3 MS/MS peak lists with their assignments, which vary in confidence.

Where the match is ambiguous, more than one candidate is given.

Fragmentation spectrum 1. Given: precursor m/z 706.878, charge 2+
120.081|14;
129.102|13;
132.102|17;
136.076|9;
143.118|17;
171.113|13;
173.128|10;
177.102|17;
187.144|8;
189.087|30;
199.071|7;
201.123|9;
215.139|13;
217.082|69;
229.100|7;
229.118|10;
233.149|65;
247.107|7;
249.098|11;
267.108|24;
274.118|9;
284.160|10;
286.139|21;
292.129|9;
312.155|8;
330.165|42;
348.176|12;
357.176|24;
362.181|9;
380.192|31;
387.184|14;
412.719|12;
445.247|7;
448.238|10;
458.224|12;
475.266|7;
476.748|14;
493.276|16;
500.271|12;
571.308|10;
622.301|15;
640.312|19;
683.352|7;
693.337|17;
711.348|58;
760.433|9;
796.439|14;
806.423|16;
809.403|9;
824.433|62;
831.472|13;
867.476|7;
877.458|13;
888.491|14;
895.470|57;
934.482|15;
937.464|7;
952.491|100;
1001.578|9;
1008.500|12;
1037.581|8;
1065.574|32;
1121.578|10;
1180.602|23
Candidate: EHLLM(+15.99)ALAGIDTL, very high, 99%
Modified residues: oxidation on M5
Formula: C62H105N15O20S
Taxon: Homo sapiens
Ions assigned:
120.081|14 [none];
129.102|13 [none];
132.102|17 [y1];
136.076|9 [none];
143.118|17 [int GI-CO];
171.113|13 [int GI];
173.128|10 [none];
177.102|17 [none];
187.144|8 [none];
189.087|30 [int DT-CO];
199.071|7 [int DT-H2O];
201.123|9 [int ID-CO];
215.139|13 [y2-H2O];
217.082|69 [int DT];
229.100|7 [none];
229.118|10 [int ID];
233.149|65 [y2];
247.107|7 [none];
249.098|11 [b2-H2O];
267.108|24 [b2];
274.118|9 [none];
284.160|10 [none];
286.139|21 [int GID];
292.129|9 [none];
312.155|8 [none];
330.165|42 [y3-H2O];
348.176|12 [y3];
357.176|24 [int AGID];
362.181|9 [b3-H2O];
380.192|31 [b3];
387.184|14 [int GIDT];
412.719|12 [b7++];
445.247|7 [int LLM(+15.99)A];
448.238|10 [b8++];
458.224|12 [none];
475.266|7 [b4-H2O];
476.748|14 [b9++];
493.276|16 [b4];
500.271|12 [y5-H2O];
571.308|10 [y6-H2O];
622.301|15 [b5-H2O];
640.312|19 [b5];
683.352|7 [a6];
693.337|17 [b6-H2O];
711.348|58 [b6];
760.433|9 [b7-CH4SO];
796.439|14 [a7];
806.423|16 [b7-H2O];
809.403|9 [none];
824.433|62 [b7];
831.472|13 [b8-CH4SO];
867.476|7 [a8];
877.458|13 [b8-H2O];
888.491|14 [b9-CH4SO];
895.470|57 [b8];
934.482|15 [b9-H2O];
937.464|7 [none];
952.491|100 [b9];
1001.578|9 [b10-CH4SO];
1008.500|12 [none];
1037.581|8 [a10];
1065.574|32 [b10];
1121.578|10 [none];
1180.602|23 [b11]

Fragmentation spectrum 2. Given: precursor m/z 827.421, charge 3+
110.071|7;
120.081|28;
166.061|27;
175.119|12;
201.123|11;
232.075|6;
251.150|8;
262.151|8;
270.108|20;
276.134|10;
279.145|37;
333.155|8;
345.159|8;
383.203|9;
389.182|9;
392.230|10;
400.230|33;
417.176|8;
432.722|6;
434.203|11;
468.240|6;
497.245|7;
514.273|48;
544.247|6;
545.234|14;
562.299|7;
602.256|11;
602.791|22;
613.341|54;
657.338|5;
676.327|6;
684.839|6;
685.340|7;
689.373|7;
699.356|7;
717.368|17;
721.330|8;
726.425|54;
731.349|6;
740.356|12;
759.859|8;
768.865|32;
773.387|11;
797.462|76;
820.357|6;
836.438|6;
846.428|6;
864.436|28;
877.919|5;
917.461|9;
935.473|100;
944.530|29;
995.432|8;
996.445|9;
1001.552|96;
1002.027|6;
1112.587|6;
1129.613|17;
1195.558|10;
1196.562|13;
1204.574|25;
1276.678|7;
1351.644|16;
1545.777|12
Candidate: (+27.99)-HLISTHFAPGDFQGFALVNPQR, moderate, 80%
Ions assigned:
110.071|7 [Imm-H];
120.081|28 [Imm-F];
166.061|27 [b1];
175.119|12 [y1];
201.123|11 [int IS];
232.075|6 [none];
251.150|8 [a2];
262.151|8 [none];
270.108|20 [int PGD];
276.134|10 [int FQ];
279.145|37 [b2];
333.155|8 [int FQG];
345.159|8 [none];
383.203|9 [y3-NH3];
389.182|9 [none];
392.230|10 [b3];
400.230|33 [y3];
417.176|8 [int PGDF];
432.722|6 [b7++];
434.203|11 [none];
468.240|6 [b8++];
497.245|7 [y4-NH3];
514.273|48 [y4];
544.247|6 [none];
545.234|14 [int PGDFQ];
562.299|7 [b5-H2O];
602.256|11 [int PGDFQG];
602.791|22 [b11++];
613.341|54 [y5];
657.338|5 [none];
676.327|6 [b12++];
684.839|6 [none];
685.340|7 [none];
689.373|7 [a6];
699.356|7 [b6-H2O];
717.368|17 [b6];
721.330|8 [none];
726.425|54 [y6];
731.349|6 [b13-H2O++];
740.356|12 [b13++];
759.859|8 [b14-H2O++];
768.865|32 [b14++];
773.387|11 [y14++];
797.462|76 [y7];
820.357|6 [none];
836.438|6 [a7];
846.428|6 [b7-H2O];
864.436|28 [b7];
877.919|5 [b16++];
917.461|9 [b8-H2O];
935.473|100 [b8];
944.530|29 [y8];
995.432|8 [none];
996.445|9 [none];
1001.552|96 [y9];
1002.027|6 [none];
1112.587|6 [y10-NH3];
1129.613|17 [y10];
1195.558|10 [none];
1196.562|13 [none];
1204.574|25 [b11];
1276.678|7 [y11];
1351.644|16 [b12];
1545.777|12 [y14]

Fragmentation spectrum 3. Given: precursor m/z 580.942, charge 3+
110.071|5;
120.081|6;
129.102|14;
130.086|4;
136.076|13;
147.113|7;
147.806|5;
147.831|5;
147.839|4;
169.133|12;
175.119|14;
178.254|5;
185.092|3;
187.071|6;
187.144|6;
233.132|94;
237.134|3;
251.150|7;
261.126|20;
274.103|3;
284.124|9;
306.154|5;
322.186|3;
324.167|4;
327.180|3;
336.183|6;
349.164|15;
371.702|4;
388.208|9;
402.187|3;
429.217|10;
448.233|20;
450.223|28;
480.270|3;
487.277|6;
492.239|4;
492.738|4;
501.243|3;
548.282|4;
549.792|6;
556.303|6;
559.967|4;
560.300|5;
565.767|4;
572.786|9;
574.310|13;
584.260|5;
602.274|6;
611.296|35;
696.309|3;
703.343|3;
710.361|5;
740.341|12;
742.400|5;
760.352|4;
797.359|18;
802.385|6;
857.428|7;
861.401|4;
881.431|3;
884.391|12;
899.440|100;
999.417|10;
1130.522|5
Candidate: LHHVSPADSGEYVC(+71.04)R, high, 90%
Modified residues: propionamide on C14
Formula: C74H113N23O24S
Taxon: Homo sapiens
Ions assigned:
110.071|5 [Imm-H];
120.081|6 [none];
129.102|14 [none];
130.086|4 [none];
136.076|13 [Imm-Y];
147.113|7 [none];
147.806|5 [none];
147.831|5 [none];
147.839|4 [none];
169.133|12 [none];
175.119|14 [y1];
178.254|5 [none];
185.092|3 [none];
187.071|6 [none];
187.144|6 [none];
233.132|94 [none];
237.134|3 [none];
251.150|7 [b2];
261.126|20 [none];
274.103|3 [int ADS];
284.124|9 [int PAD];
306.154|5 [y4++];
322.186|3 [none];
324.167|4 [int HVS];
327.180|3 [b6-H2O++];
336.183|6 [b6++];
349.164|15 [y2];
371.702|4 [b7++];
388.208|9 [b3];
402.187|3 [none];
429.217|10 [b8++];
448.233|20 [y3];
450.223|28 [none];
480.270|3 [none];
487.277|6 [b4];
492.239|4 [b10-H2O++];
492.738|4 [b10-H2O++ isotope];
501.243|3 [b10++];
548.282|4 [none];
549.792|6 [none];
556.303|6 [b5-H2O];
559.967|4 [none];
560.300|5 [none];
565.767|4 [b11++];
572.786|9 [none];
574.310|13 [b5];
584.260|5 [y10++];
602.274|6 [none];
611.296|35 [y4];
696.309|3 [none];
703.343|3 [none];
710.361|5 [none];
740.341|12 [y5];
742.400|5 [b7];
760.352|4 [none];
797.359|18 [y6];
802.385|6 [none];
857.428|7 [b8];
861.401|4 [none];
881.431|3 [none];
884.391|12 [y7];
899.440|100 [none];
999.417|10 [y8];
1130.522|5 [b11]

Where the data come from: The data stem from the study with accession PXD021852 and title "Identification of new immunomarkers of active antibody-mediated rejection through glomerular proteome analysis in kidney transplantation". Sample: Homo sapiens. Cleaved with trypsin. Spectra from Orbitrap Fusion Lumos.